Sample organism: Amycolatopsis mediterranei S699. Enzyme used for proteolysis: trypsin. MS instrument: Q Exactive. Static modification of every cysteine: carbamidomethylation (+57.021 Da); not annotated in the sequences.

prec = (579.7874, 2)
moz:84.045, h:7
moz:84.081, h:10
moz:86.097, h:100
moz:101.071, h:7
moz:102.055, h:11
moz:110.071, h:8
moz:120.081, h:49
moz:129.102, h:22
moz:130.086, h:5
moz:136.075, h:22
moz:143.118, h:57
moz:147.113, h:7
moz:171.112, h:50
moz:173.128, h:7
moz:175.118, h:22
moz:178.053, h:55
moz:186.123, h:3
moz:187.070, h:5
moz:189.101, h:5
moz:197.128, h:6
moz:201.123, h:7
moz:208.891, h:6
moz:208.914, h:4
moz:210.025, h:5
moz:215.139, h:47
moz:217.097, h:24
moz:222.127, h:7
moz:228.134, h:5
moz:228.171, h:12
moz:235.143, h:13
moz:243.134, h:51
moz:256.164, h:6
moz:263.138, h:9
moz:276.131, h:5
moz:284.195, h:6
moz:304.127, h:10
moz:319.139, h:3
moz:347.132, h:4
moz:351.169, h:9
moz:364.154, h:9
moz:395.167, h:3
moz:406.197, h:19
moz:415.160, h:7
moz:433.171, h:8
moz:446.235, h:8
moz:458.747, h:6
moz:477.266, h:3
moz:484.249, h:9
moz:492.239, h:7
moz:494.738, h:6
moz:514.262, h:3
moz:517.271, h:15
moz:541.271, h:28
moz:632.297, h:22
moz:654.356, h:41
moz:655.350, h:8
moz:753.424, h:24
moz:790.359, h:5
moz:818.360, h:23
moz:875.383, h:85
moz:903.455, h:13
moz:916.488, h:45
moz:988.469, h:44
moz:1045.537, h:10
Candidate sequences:
1. AVLGGEDAVGDR [fairly confident, 90%]
Calculated mass: 1157.5677 Da
Precursor error: -6.4 ppm
Explained intensity: 40%
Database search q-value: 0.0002
Source protein: Aldehyde dehydrogenase (RAM_46430, A0A9R0P7V0)
Location: 340-351
Species: Amycolatopsis mediterranei
Ion assignments: 175.118 [y1]; 446.235 [y4]; 517.271 [y5]; 632.297 [y6]; 818.360 [y8]; 875.383 [y9]; 988.469 [y10]; 494.738 [y10 2+]; 171.112 [b2]; 284.195 [b3]; 143.118 [a2]; 228.134 [internal LGG]; 84.045 [immonium E-H2O]; 86.097 [immonium L/I]; 102.055 [immonium E]
Probable co-eluting peptide: LEYVIGHAEK (2+, m/z 579.81): 147.113 [y1]; 243.134 [b2]; 406.197 [b3]; 484.249 [y4]; 541.271 [y5]; 654.356 [y6]; 753.424 [y7]; 916.488 [y8]